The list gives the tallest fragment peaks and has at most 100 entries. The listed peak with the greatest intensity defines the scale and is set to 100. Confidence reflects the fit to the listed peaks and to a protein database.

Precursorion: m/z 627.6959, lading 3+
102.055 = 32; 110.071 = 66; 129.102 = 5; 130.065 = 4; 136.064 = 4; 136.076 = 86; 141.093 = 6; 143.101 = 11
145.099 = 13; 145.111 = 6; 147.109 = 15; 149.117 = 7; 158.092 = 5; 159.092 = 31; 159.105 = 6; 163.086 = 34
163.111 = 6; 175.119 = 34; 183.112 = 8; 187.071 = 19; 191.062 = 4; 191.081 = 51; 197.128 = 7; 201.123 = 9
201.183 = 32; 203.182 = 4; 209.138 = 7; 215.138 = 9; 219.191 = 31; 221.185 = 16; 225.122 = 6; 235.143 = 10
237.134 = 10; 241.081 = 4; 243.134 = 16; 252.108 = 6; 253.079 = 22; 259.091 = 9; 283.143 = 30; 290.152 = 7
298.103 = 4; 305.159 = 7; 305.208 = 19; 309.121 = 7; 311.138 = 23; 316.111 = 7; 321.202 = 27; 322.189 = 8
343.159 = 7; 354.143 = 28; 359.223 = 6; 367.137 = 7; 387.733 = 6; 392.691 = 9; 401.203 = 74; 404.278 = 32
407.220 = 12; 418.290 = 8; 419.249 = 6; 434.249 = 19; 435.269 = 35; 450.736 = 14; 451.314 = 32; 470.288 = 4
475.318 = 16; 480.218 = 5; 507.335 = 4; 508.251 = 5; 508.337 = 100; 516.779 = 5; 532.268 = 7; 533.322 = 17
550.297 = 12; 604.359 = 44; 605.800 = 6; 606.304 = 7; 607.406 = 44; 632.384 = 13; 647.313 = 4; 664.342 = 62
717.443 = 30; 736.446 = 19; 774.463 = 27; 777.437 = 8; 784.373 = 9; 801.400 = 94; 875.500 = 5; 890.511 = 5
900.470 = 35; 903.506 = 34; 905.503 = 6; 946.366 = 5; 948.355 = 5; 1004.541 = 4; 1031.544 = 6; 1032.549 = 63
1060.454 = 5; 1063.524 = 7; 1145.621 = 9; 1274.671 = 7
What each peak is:
508.337  y2
1032.549  b7
604.359  b3
607.406  y3
903.506  b6
451.314  y1
404.278  b1
102.055  Imm-E
717.443  b4
774.463  b5
736.446  y4
475.318  b2
1145.621  b8
316.111  int. GEE
1274.671  b9
298.103  int. GEE-H2O
Matches:
- [+304.2054]-VAELGEELEVGK[+304.2054] | high
Calculated mass: 1880.0716 Da
Mass error: -3.1 ppm
Explained intensity: 27%
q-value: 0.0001

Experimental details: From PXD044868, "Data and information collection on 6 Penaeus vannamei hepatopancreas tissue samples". The sample analysed here came from Penaeus vannamei. Sample conditions: material: hepatopancreas; treatment: white spot syndrome virus infection; time: 12 h post infection. Enzyme used for proteolysis: trypsin. Mass spectrometer used: Q Exactive HF.